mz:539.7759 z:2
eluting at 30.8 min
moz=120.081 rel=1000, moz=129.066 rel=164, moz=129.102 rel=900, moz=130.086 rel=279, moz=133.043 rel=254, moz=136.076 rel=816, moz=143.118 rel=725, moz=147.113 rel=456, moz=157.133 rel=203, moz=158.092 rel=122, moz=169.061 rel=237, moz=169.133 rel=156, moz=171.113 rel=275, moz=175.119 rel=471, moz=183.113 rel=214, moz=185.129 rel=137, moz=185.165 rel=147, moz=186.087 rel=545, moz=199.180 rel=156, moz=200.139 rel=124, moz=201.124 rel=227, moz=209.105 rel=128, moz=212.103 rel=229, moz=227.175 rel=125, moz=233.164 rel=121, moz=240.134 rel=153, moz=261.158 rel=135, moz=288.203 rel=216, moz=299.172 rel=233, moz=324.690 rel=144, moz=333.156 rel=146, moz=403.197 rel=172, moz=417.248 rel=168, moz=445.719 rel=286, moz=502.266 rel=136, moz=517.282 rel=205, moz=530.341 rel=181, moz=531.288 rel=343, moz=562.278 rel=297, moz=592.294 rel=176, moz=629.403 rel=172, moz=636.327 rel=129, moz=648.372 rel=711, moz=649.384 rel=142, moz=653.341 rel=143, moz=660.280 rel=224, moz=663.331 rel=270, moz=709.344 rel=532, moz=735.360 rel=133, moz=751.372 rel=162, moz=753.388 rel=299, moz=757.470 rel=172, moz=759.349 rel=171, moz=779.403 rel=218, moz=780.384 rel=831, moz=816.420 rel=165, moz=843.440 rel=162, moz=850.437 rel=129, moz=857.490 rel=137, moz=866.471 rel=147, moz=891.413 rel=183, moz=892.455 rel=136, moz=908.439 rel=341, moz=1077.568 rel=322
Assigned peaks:
120.081  F immonium
133.043  C(cam) immonium
143.118  a2
158.092  y1-NH3
171.113  b2
175.119  y1
288.203  y2
299.172  b3
517.282  b5
562.278  y4
660.280  b6-NH3
709.344  y5
780.384  y6
891.413  y7-NH3
908.439  y7
Plausible peptides:
1. GLQAFC[+57.0215]NLR: 99%
Calculated monoisotopic mass: 1077.5389 Da | Mass error: -1.6 ppm | Explained intensity: 34% | Cleavages seen: 6 of 8 | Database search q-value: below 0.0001 | Taxon: Homo sapiens | Observed mass: 1077.537 Da

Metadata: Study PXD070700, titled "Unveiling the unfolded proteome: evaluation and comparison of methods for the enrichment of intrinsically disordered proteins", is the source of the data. organism=Homo sapiens. The sample: strain: MDA-MB-231; material: cells; health: breast adenocarcinoma; medium: DMEM with 10% fetal bovine serum. Digestion protease: trypsin. Which instrument and fragmentation? Orbitrap Exploris 240 and HCD.